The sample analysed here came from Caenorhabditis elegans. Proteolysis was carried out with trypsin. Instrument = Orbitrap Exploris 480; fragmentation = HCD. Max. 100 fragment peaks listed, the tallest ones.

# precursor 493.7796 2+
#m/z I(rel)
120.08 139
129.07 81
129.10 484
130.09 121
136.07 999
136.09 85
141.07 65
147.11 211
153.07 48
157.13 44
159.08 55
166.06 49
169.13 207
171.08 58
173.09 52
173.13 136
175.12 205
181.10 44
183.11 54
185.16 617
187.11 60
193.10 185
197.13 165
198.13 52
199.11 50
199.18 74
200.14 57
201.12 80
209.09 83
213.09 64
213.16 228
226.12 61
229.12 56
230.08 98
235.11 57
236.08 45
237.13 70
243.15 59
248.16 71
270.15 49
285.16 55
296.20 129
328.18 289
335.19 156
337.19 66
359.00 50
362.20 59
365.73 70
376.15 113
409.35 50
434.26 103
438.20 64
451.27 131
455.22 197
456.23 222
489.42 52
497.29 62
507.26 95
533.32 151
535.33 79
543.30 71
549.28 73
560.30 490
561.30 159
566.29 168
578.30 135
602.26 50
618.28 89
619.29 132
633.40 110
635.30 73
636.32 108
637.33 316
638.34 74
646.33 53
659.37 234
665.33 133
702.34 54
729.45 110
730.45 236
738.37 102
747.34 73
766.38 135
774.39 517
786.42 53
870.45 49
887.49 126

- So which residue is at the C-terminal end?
  Residue: lysine (K).

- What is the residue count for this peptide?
  Its length is 9 residues.

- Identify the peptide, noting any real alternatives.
  VLDVPTSQK (confident, 99%)

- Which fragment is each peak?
  129.10 y1-H2O; 130.09 y1-NH3; 147.11 y1; 185.16 a2; 213.16 b2; 328.18 b3; 362.20 y3; 560.30 y5; 659.37 y6; 774.39 y7; 870.45 y8-NH3; 887.49 y8